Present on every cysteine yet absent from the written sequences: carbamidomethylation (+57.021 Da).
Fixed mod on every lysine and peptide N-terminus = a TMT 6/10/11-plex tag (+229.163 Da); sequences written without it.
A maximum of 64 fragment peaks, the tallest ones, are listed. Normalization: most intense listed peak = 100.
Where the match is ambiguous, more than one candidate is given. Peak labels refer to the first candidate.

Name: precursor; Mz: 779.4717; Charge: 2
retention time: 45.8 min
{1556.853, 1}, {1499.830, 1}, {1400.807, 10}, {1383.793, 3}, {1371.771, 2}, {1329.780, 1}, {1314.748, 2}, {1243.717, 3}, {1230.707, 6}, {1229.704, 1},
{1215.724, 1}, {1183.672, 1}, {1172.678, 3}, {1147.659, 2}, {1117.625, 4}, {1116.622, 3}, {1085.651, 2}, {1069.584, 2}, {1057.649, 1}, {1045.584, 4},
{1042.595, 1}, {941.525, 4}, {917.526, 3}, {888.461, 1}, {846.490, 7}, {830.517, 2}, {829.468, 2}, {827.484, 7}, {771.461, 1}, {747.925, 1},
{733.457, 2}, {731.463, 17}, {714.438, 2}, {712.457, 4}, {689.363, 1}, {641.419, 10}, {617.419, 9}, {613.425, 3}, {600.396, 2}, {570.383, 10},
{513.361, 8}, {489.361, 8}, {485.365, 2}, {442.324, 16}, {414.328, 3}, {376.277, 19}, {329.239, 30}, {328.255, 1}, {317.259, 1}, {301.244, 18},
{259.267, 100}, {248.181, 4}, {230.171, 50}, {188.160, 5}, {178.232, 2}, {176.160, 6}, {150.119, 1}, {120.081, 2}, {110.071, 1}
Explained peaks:
ion	m/z
intact tag	230.171
a1	301.244
b1	329.239
y1	376.277
a2	414.328
b2	442.324
a3	485.365
y2	489.361
b3	513.361
b4	570.383
y3-NH3	600.396
a5	613.425
y3	617.419
b5	641.419
b6	712.457
y4-NH3	714.438
y4	731.463
b7	827.484
y5-NH3	829.468
y5	846.490
y6	917.526
b8	941.525
y8	1045.584
b9	1069.584
y9	1116.622
y9 M+1	1117.625
y10	1229.704
Peptide call: VIAGAAN(+0.98)NQLK
Match probability: 99%
Next best: none in contention
Chemical formula: C63[13C]8H122N16[15N]2O20 | Precursor mass error: -0.2 ppm | Matched intensity: 59% | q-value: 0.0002 | Protein match: Leucine dehydrogenase (yqiT, P54531) | Location: 255-265 | Neutral mass: 1556.929 Da | Residues whose order the peaks leave open: none

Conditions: Material from Bacillus subtilis PY79 was analysed. Conditions of this sample: strain: PY79; material: mature spores; extract: high pH reversed-phase peptide fraction; fraction: 5. Proteins were subjected to digestion with trypsin. Instrument used: Orbitrap Fusion.